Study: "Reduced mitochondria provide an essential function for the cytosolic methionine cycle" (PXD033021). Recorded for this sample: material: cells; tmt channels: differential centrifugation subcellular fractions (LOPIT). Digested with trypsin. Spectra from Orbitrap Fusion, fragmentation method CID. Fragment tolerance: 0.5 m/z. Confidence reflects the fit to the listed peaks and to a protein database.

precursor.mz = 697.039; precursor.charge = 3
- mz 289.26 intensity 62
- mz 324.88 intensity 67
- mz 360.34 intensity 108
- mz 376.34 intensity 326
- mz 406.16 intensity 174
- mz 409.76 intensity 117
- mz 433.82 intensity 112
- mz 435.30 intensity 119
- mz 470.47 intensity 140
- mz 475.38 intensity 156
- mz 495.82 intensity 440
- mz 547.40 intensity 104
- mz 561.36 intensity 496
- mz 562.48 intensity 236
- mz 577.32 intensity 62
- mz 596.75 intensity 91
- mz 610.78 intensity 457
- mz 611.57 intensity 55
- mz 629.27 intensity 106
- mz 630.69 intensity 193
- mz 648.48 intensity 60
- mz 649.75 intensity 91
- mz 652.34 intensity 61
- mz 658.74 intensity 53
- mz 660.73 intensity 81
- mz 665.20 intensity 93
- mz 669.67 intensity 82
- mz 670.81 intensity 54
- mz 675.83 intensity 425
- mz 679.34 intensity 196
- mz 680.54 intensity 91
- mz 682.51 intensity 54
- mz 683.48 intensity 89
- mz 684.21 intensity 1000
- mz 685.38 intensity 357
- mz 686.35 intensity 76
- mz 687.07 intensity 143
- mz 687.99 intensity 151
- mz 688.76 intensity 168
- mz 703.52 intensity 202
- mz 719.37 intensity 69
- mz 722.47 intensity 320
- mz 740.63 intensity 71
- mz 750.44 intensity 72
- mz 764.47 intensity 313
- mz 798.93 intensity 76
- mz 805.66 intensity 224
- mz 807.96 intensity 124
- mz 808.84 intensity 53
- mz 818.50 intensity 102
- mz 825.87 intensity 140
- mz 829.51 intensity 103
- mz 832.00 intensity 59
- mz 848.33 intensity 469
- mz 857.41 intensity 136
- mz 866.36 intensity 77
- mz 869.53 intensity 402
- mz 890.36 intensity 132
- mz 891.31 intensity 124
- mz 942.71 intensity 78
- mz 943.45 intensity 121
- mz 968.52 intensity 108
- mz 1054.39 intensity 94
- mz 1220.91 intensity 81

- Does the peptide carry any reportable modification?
  Yep: a TMT 6/10/11-plex tag on the N-terminus, oxidation on M11, carbamidomethylation on C12 and a TMT 6/10/11-plex tag on K15.

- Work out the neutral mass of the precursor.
  From (m/z − 1.00728) × 3 we get 2088.095 Da.

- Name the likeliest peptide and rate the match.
  1) (tmt)-LPHAAVGDMVM(ox)C(cam)SVK(tmt) 99%

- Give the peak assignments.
  289.26 [b3 2+]; 324.88 [b4 2+]; 360.34 [b5 2+]; 376.34 [y1]; 409.76 [b6 2+]; 435.30 [y5 2+]; 475.38 [y2]; 495.82 [b8 2+]; 561.36 [b9 2+]; 577.32 [b3]; 610.78 [b10 2+]; 648.48 [b4]; 684.21 [b11 2+]; 719.37 [b5]; 722.47 [y4]; 764.47 [b12 2+]; 798.93 [b13-H2O 2+]; 807.96 [b13 2+]; 818.50 [b6]; 825.87 [y13 2+]; 857.41 [b14 2+]; 869.53 [y5]; 968.52 [y6]